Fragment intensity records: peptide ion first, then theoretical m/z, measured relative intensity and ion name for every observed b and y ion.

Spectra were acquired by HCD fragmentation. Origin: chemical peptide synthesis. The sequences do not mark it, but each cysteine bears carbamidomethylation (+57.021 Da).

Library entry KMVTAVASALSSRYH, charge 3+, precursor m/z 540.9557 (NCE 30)
1262.65;2 [y12]
1161.60;2 [y11]
1090.56;4 [y10]
991.50;20 [y9]
972.55;2 [b10]
920.46;24 [y8]
859.47;28 [b9]
833.43;21 [y7]
788.43;13 [b8]
762.39;49 [y6]
746.88;25 [y14++]
733.40;10 [b14++]
701.40;17 [b7]
681.36;32 [y13++]
651.86;6 [b13++]
649.31;100 [y5]
631.83;21 [y12++]
630.36;25 [b6]
581.30;7 [y11++]
562.27;26 [y4]
545.79;8 [y10++]
531.30;21 [b5]
530.30;2 [b11++]
496.25;12 [y9++]
486.78;1 [b10++]
475.24;4 [y3]
460.73;17 [y8++]
460.26;3 [b4]
430.24;3 [b9++]
417.22;10 [y7++]
394.72;6 [b8++]
381.70;24 [y6++]
359.21;8 [b3]
351.20;5 [b7++]
325.16;13 [y5++]
319.14;5 [y2]
315.69;4 [b6++]
281.64;2 [y4++]
260.14;6 [b2]
156.08;33 [y1]

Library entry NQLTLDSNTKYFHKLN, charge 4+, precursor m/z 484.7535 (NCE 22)
790.91;13 [y13++]
740.38;37 [y12++]
685.35;4 [b6]
683.84;40 [y11++]
626.33;15 [y10++]
607.99;5 [y15+++]
601.98;6 [b15+++]
582.81;7 [y9++]
565.30;100 [y14+++]
527.61;85 [y13+++]
525.79;5 [y8++]
511.30;3 [y4]
493.92;31 [y12+++]
457.24;10 [b4]
456.23;26 [y11+++]
417.89;26 [y10+++]
411.22;2 [y6++]
388.88;1 [y9+++]
374.24;1 [y3]
356.19;12 [b3]
256.15;1 [y4++]
246.14;1 [y2]
243.11;46 [b2]
133.06;5 [y1]

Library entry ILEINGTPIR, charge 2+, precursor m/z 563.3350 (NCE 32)
1012.58;17 [y9]
899.49;100 [y8]
770.45;52 [y7]
657.37;68 [y6]
543.32;27 [y5]
506.79;2 [y9++]
486.30;6 [y4]
469.30;2 [b4]
450.25;1 [y8++]
385.73;1 [y7++]
385.26;17 [y3]
356.22;33 [b3]
288.20;1 [y2]
227.18;55 [b2]
175.12;8 [y1]

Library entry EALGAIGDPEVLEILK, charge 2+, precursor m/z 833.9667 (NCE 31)
1353.76;22 [y13]
1296.74;11 [y12]
1225.70;36 [y11]
1112.62;100 [y10]
1055.60;19 [y9]
940.57;71 [y8]
727.36;3 [b8]
714.48;4 [y6]
615.41;11 [y5]
613.36;5 [y11++]
555.31;9 [b6]
528.30;3 [y9++]
502.32;6 [y4]
442.23;47 [b5]
373.28;9 [y3]
371.19;14 [b4]
314.17;10 [b3]
260.20;7 [y2]
201.09;36 [b2]
147.11;10 [y1]